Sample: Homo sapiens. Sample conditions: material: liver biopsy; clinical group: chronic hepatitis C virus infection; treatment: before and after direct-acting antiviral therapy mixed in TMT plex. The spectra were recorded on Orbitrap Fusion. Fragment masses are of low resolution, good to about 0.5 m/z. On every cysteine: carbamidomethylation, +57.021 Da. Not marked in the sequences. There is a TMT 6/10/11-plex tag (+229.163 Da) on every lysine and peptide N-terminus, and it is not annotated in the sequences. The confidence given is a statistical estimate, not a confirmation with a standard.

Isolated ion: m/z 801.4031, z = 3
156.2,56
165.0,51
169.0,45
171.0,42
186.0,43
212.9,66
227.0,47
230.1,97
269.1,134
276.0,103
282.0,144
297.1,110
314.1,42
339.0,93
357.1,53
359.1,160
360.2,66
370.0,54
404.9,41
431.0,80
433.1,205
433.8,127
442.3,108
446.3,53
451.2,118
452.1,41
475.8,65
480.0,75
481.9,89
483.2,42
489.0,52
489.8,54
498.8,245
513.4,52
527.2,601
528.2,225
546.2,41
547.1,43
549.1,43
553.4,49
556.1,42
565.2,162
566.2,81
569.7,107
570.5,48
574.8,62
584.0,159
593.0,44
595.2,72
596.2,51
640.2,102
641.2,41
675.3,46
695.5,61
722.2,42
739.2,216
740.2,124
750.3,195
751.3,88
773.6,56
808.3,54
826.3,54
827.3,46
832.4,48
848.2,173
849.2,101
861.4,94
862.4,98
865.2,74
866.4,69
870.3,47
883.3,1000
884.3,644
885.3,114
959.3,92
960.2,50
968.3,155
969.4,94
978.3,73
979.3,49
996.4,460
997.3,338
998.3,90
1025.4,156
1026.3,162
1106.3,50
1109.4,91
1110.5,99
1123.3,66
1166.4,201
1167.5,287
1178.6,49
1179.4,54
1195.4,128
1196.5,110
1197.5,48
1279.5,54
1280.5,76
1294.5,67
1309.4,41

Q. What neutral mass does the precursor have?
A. It comes to 2401.187 Da, via (m/z − 1.00728) × 3.

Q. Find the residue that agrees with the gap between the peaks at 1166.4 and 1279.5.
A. Gap of 113.1 observed, consistent with residue mass 113.1 for leucine or isoleucine (L/I).

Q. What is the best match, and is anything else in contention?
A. EPAPDSGLLGLFQGQNS[+79.9663]LLH (prob. 0.99)

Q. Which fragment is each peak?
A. 269.1 -> y2 | 359.1 -> b1 | 451.2 -> y4-H3PO4 | 452.1 -> y4-H3PO4 iso1 | 498.8 -> b8 2+ | 527.2 -> b3 | 528.2 -> b3 iso1 | 549.1 -> y4 | 565.2 -> y5-H3PO4 | 566.2 -> y5-H3PO4 iso1 | 569.7 -> y10-H3PO4 2+ | 584.0 -> b10 2+ | 640.2 -> b11 2+ | 739.2 -> b5 | 740.2 -> b5 iso1 | 750.3 -> y7-H3PO4 | 751.3 -> y7-H3PO4 iso1 | 808.3 -> b6-H2O | 826.3 -> b6 | 832.4 -> y15 2+ | 848.2 -> y7 | 849.2 -> y7 iso1 | 861.4 -> b15-H2O 2+ | 883.3 -> b7 | 884.3 -> b7 iso1 | 959.3 -> y8-NH3 | 960.2 -> y8-NH3 iso1 | 978.3 -> b8-H2O | 979.3 -> b8-H2O iso1 | 996.4 -> b8 | 997.3 -> b8 iso1 | 1025.4 -> y9-H3PO4 | 1109.4 -> b9 | 1123.3 -> y9 | 1166.4 -> b10 | 1195.4 -> y11-H3PO4 | 1196.5 -> y11-H3PO4 iso1 | 1279.5 -> b11

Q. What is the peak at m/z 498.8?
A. That peak, m/z 498.8, is b8 2+: the first 8 residues (EPAPDSGL), charge 2+.

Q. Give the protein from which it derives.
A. Isochorismatase domain-containing protein 2 (ISOC2, Q96AB3), residues 186 to 205.